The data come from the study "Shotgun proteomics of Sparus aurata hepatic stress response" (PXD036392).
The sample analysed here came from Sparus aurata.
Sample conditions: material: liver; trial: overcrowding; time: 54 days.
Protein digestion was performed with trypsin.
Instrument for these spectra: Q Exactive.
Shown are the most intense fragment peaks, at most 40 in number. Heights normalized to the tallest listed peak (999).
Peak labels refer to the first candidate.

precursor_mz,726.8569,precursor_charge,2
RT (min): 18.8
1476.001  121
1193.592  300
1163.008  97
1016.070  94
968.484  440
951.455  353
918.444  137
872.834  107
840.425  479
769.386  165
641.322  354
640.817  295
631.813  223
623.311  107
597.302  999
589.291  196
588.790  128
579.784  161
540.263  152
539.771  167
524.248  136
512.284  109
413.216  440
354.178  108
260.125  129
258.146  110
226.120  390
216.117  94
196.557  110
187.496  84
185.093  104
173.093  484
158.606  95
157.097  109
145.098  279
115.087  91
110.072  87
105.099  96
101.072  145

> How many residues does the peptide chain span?
The peptide has 13 residues.

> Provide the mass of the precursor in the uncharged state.
By the relation M = (m/z − 1.00728) × 2, M is 1451.699 Da.

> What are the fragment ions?
413.216 y3; 512.284 y4; 641.322 y5; 769.386 y6; 840.425 y7; 968.484 y8; 1193.592 y10; 597.302 y10++; 640.817 y11++; 173.093 b2; 260.125 b3; 589.291 b11++; 258.146 y2-H2O; 623.311 y5-H2O; 951.455 y8-NH3; 539.771 y9-H2O++; 540.263 y9-NH3++; 588.790 y10-NH3++; 631.813 y11-H2O++; 145.098 a2; 157.097 int(SP-CO); 185.093 int(SP); 226.120 int(PQ); 354.178 int(PQQ); 101.072 imm Q; 110.072 imm H

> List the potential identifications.
TASPQQAQEVHEK
Confidence in the match: 0.99

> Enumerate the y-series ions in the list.
y3, y4, y5, y6, y7, y8, y10 and y11.

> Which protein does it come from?
Triosephosphate isomerase (TPI1, A0A671Y7U2), residues 165 to 177.